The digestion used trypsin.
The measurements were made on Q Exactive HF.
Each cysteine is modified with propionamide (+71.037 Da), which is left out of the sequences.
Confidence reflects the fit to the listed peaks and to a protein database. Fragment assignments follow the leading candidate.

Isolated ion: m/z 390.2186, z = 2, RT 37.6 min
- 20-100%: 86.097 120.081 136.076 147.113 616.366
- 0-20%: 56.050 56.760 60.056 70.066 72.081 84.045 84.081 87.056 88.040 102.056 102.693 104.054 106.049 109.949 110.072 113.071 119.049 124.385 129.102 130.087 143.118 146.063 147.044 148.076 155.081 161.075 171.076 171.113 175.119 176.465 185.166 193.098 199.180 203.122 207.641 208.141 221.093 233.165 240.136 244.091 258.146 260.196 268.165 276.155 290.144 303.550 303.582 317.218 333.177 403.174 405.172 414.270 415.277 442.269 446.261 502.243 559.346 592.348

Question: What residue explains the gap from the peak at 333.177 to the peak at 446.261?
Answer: The separation is 113.084, consistent with leucine or isoleucine (L/I) at residue mass 113.084.

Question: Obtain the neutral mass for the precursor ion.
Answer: First m/z − 1.00728, then × 2: 778.423 Da.

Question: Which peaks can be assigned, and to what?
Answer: 136.076 imm. Y, 86.097 imm. L/I, 616.366 y6, 147.113 y1, 129.102 y1-18, 446.261 y4, 333.177 y3, 221.093 b2, 84.081 imm. K-17, 130.087 y1-17, 559.346 y5, 102.056 imm. E, 84.045 imm. E-18, 193.098 a2, 258.146 y2-18, 276.155 y2, 143.118 internal-GL-28, 171.113 internal-GL

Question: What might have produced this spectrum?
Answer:
* YGLLGEK | 99%

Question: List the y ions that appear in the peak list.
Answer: y1, y2, y3, y4, y5 and y6.